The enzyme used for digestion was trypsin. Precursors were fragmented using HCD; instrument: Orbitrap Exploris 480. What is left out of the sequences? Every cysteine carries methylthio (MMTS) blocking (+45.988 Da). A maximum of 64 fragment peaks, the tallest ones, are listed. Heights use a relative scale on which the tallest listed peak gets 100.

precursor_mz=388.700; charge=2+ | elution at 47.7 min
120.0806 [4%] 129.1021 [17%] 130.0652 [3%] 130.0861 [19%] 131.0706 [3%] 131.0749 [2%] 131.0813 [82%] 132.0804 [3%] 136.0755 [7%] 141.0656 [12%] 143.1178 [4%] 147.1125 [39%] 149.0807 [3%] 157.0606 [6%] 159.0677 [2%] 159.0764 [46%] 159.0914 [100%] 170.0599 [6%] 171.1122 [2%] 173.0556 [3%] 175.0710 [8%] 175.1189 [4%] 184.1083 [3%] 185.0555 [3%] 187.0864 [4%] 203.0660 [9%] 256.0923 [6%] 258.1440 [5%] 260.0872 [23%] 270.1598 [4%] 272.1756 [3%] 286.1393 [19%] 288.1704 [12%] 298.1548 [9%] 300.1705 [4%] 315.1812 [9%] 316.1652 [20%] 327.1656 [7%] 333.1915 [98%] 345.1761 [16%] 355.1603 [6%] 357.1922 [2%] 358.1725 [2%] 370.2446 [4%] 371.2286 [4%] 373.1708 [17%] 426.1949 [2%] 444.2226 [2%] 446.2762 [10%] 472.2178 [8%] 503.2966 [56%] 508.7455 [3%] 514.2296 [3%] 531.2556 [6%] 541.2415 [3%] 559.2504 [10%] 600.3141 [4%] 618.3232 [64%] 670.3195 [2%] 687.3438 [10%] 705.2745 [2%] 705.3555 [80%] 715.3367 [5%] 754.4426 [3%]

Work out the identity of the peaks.
147.11 = y1, 333.19 = y2, 446.28 = y3, 503.30 = y4, 618.32 = y5, 705.36 = y6, 159.08 = b2, 129.10 = y1-H2O, 130.09 = y1-NH3, 315.18 = y2-H2O, 316.17 = y2-NH3, 600.31 = y5-H2O, 687.34 = y6-H2O, 141.07 = b2-H2O, 256.09 = b3-H2O, 426.19 = b5-H2O, 131.08 = a2, 143.12 = int GL-CO, 171.11 = int GL, 173.06 = int DG, 175.07 = int SD-CO, 185.06 = int SD-H2O, 203.07 = int SD, 260.09 = int SDG, 272.18 = int LW-CO, 286.14 = int DGL, 300.17 = int LW, 357.19 = int GLW, 373.17 = int SDGL, 472.22 = int DGLW, 159.09 = immonium W

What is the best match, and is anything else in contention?
ASDGLWK, firm, 99%

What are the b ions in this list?
b2.